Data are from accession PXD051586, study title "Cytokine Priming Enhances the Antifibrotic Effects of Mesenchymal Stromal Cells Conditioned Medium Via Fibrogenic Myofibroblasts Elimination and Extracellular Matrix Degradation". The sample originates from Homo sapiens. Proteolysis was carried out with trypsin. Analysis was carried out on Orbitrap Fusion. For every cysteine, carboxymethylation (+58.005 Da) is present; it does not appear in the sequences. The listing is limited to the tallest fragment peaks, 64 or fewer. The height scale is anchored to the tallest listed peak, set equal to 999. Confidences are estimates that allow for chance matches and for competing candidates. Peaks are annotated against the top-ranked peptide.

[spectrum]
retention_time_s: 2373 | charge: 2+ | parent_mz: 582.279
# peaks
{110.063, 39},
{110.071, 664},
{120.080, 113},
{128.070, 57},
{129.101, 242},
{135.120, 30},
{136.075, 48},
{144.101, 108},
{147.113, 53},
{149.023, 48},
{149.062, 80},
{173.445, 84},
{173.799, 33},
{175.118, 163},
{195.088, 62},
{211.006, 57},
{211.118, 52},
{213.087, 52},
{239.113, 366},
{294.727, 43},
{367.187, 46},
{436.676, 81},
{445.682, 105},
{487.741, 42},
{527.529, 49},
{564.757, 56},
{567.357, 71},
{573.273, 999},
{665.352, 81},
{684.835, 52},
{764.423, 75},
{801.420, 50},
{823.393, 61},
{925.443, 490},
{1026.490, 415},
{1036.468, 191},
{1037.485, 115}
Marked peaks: y1 +R (175.118), y5 (665.352), y6 +V (764.423), y7 +C (925.443), y8 +T (1026.490), b2 +HT (239.113), a2 (211.118), precursor-H2O^2 (573.273), Imm-H (110.071), Imm-F (120.080)
Candidate: HTCVTFLER (55%); or HTCVTFIER (40%)
The I/L forms fit the peaks equally well.